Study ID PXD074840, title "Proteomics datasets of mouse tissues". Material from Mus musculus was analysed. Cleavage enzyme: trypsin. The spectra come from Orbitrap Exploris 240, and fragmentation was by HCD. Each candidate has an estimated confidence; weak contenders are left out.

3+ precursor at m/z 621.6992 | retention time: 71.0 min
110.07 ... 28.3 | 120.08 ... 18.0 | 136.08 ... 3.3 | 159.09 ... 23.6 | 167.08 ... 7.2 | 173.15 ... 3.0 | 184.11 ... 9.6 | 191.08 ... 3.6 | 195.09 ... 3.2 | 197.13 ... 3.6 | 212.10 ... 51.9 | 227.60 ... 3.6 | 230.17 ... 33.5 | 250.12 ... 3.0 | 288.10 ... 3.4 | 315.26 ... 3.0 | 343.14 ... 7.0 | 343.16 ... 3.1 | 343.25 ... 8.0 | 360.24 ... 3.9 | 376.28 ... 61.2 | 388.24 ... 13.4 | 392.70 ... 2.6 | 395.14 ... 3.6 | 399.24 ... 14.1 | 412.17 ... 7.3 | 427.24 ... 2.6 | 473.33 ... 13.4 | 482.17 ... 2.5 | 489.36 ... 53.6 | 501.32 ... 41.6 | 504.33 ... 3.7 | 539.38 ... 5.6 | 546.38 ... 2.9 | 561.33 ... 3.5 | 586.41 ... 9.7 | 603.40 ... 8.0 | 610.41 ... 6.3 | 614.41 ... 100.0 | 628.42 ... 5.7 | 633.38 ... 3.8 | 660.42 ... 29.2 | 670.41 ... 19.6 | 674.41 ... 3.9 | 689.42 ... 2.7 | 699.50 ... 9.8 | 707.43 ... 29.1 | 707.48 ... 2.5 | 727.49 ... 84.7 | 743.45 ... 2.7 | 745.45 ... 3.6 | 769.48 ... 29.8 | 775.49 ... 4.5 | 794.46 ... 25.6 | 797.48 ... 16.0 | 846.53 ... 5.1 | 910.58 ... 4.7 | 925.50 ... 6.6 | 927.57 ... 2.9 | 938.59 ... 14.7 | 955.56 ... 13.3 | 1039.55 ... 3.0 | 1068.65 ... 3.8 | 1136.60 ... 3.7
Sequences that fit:
1. [TMT6plex]-GTILLPNMSSMLK[TMT6plex] (prob. 0.75)
2. [TMT6plex]-GTILIPNMSSMLK[TMT6plex] (prob. 0.25)
Leucine and isoleucine cannot be told apart here.
Neutral mass: 1862.076 Da
Identified fragments for the first candidate: {"y1 +K[TMT6plex]": 376.28, "y2 +L": 489.36, "y4 +SM": 707.43, "y5 +S": 794.46, "y6 +M": 925.50, "y7 +N": 1039.55, "y8 +P": 1136.60, "b2 +[TMT6plex]-GT": 388.24, "b3 +I": 501.32, "b4 +L": 614.41, "b5 +L": 727.49, "b7 +PN": 938.59, "y4-H2O": 689.42, "a2": 360.24, "a3": 473.33, "a4": 586.41, "a5": 699.50, "int PN-CO": 184.11, "int PN": 212.10, "int PNM": 343.14, "tag ion": 230.17}